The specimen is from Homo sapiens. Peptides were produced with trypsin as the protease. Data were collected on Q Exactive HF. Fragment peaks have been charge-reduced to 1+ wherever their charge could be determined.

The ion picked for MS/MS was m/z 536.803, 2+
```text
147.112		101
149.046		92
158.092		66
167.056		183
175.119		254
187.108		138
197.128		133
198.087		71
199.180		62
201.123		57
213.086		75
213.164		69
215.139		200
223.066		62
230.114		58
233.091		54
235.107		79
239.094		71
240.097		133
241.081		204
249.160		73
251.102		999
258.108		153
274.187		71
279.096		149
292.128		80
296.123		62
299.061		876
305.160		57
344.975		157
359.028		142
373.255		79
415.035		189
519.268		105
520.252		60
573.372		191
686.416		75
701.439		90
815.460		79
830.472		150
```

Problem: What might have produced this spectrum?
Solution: ELEQSLVVR
Match probability: 99%
Other candidates: nothing close

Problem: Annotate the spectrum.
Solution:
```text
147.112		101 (none)
149.046		92 (none)
158.092		66 (y1-NH3)
167.056		183 (none)
175.119		254 (y1)
187.108		138 (none)
197.128		133 (none)
198.087		71 (none)
199.180		62 (none)
201.123		57 (none)
213.086		75 (none)
213.164		69 (none)
215.139		200 (a2)
223.066		62 (none)
230.114		58 (none)
233.091		54 (none)
235.107		79 (none)
239.094		71 (none)
240.097		133 (none)
241.081		204 (none)
249.160		73 (none)
251.102		999 (none)
258.108		153 (none)
274.187		71 (y2)
279.096		149 (none)
292.128		80 (none)
296.123		62 (none)
299.061		876 (none)
305.160		57 (none)
344.975		157 (none)
359.028		142 (none)
373.255		79 (y3)
415.035		189 (none)
519.268		105 (none)
520.252		60 (none)
573.372		191 (y5)
686.416		75 (none)
701.439		90 (none)
815.460		79 (none)
830.472		150 (y7)
```